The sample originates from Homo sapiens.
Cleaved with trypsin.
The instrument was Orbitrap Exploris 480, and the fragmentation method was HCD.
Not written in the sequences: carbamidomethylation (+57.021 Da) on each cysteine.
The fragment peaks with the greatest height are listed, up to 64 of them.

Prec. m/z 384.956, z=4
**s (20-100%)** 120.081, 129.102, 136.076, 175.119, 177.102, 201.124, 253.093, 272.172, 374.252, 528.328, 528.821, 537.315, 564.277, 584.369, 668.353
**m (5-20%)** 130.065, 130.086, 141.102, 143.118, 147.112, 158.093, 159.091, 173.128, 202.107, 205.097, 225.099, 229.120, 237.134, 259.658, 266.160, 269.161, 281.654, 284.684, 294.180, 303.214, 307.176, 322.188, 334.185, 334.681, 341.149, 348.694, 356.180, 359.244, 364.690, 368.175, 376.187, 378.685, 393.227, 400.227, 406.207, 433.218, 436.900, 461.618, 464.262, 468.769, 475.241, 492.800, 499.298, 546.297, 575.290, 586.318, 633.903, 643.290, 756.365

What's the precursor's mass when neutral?
It comes to 1535.795 Da, via (m/z − 1.00728) × 4.

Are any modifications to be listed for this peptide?
No modification to report.

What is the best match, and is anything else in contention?
LDHKFDLMYAKR
Confidence: 0.99

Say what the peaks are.
immonium F 120.08, immonium Y 136.08, y1-NH3+ 158.09, y1+ 175.12, a2+ 201.12, int(DH-CO) 225.10, b2+ 229.12, int(DH) 253.09, int(HK) 266.16, y4++ 269.16, y2+ 303.21, y5++ 334.68, y3+ 374.25, int(FDL) 376.19, b6++ 378.69, y10+++ 436.90, y11+++ 475.24, y4+ 537.32, y9++ 586.32, y5+ 668.35, b6+ 756.37

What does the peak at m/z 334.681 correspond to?
It is y5++ at m/z 334.681: the last 5 residues (MYAKR), charge 2+.